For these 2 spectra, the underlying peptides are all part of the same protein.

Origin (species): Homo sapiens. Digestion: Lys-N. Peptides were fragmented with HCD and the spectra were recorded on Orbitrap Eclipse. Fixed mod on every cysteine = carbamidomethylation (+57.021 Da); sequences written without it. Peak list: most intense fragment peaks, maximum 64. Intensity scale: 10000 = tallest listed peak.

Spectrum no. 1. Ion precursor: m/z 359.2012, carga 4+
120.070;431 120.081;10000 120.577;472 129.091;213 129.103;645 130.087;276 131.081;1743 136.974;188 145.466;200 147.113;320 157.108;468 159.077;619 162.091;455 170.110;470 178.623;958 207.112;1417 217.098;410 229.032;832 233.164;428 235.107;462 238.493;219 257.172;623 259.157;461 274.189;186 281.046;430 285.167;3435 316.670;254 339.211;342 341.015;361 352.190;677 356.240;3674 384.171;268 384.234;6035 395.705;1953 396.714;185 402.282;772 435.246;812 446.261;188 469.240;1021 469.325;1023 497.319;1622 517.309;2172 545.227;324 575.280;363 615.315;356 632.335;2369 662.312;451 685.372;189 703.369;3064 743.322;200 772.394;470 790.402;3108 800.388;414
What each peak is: y1 +K = 147.113, y3 +RV = 402.282, y4 +D = 517.309, y4^2 = 259.157, y5 +D = 632.335, y5^2 = 316.670, y6 +A = 703.369, y6^2 = 352.190, y7 +S = 790.402, y7^2 = 395.705, y8^2 +F = 469.240, b2 +RQ = 285.167, b3 +V = 384.234, b4 +L = 497.319, y1-H2O = 129.103, y1-NH3 = 130.087, y5-NH3 = 615.315, y7-H2O = 772.394, a2 = 257.172, a3 = 356.240, a4 = 469.325, internal SA-CO = 131.081, internal SA = 159.077, internal FS-CO = 207.112, internal FS-H2O = 217.098, internal FS = 235.107, F immonium = 120.081
Best match: RQVLFSADDRVK (confidence 99%)

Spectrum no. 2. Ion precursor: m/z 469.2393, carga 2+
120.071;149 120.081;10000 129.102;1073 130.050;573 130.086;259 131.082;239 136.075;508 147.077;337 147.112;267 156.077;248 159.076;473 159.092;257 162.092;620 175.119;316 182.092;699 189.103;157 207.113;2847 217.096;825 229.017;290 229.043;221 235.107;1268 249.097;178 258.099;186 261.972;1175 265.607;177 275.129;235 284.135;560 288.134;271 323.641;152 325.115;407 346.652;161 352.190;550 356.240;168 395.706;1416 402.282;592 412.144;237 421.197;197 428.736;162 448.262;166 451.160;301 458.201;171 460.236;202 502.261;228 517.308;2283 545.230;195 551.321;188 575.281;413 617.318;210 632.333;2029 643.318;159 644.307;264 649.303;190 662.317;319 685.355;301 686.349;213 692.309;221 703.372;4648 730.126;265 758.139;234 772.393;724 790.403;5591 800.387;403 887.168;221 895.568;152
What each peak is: y1 +K = 147.112, y3 +RV = 402.282, y4 +D = 517.308, y5 +D = 632.333, y6 +A = 703.372, y6^2 = 352.190, y7 +S = 790.403, y7^2 = 395.706, b2 +FS = 235.107, b6^2 = 346.652, y1-H2O = 129.102, y1-NH3 = 130.086, y6-H2O = 685.355, y6-NH3 = 686.349, y7-H2O = 772.393, b2-H2O = 217.096, b3-H2O = 288.134, a2 = 207.113, p-H2O^2 = 460.236, internal SA-CO = 131.082, internal SA = 159.076, internal ADDR = 458.201, F immonium = 120.081
Best match: FSADDRVK (confidence 99%)

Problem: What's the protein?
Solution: Fructose-bisphosphate aldolase C (ALDOC, P09972).

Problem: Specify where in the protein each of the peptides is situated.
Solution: RQVLFSADDRVK (60-71), FSADDRVK (64-71).

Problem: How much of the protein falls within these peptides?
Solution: 12/364 residues (3%).